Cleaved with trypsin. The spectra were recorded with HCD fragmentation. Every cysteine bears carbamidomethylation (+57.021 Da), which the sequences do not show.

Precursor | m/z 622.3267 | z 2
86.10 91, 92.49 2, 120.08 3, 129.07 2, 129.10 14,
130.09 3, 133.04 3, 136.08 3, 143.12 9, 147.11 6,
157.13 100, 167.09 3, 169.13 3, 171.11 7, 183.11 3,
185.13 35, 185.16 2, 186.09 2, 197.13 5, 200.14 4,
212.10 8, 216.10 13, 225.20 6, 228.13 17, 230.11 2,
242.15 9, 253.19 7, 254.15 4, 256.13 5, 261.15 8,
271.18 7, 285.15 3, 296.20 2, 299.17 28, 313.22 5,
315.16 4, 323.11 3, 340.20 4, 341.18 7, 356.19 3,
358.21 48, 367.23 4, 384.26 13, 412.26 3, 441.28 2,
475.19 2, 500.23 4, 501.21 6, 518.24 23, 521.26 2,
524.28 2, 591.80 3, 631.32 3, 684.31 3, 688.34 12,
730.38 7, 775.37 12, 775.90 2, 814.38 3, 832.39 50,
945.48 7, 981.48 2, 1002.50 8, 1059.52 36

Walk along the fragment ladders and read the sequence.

Precursor m/z 622.3267, charge 2+, neutral mass 1242.639 Da.

y ions, from the C-terminus, starting at water plus a proton (19.018):
y1 147.11: +128.09 = K
y2 261.15: +114.04 = N
y3 358.21: +97.06 = P
y4 518.24: +160.03 = C(+57.02)
y5 631.32: +113.08 = L/I
y6 688.34: +57.02 = G
y7 775.37: +87.03 = S
y8 832.39: +57.02 = G
y9 945.48: +113.09 = L/I
y10 1002.50: +57.02 = G
y11 1059.52: +57.02 = G
Difference between MH+ and the last y ion: 184.13 = tentatively A + L/I, order unknown

From the N-terminus, the b series, with one proton (1.007) as its origin:
b2 185.13: +184.12 = tentatively A + L/I, order unknown
b3 242.15: +57.02 = G
b4 299.17: +57.02 = G
b5 412.26: +113.09 = L/I

The steps fix <gap 184.12>GGLGSGLCPNK, where a mass stands for residues that they leave open. I and L are not distinguished.

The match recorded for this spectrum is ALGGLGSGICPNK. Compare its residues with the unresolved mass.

AL accounts for the 184.12 gap (calc. 184.121).
The whole peptide comes to 1242.639 Da, against 1242.639 measured.

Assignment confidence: very high, 99%
Assigned peaks: 147.11 is y1, 261.15 is y2, 358.21 is y3, 518.24 is y4, 631.32 is y5, 688.34 is y6, 775.37 is y7, 832.39 is y8, 945.48 is y9, 1002.50 is y10, 1059.52 is y11, 185.13 is b2, 242.15 is b3, 299.17 is b4, 412.26 is b5, 129.10 is y1-18, 130.09 is y1-17, 340.20 is y3-18, 341.18 is y3-17, 500.23 is y4-18, 501.21 is y4-17, 814.38 is y8-18, 521.26 is y11-18(2+), 157.13 is a2, 271.18 is a4, 384.26 is a5, 143.12 is internal LG-28, 171.11 is internal LG, 212.10 is internal PN, 228.13 is internal LGG, 285.15 is internal GGLG, 315.16 is internal GLGS, 86.10 is immonium L/I, 133.04 is immonium C(cam)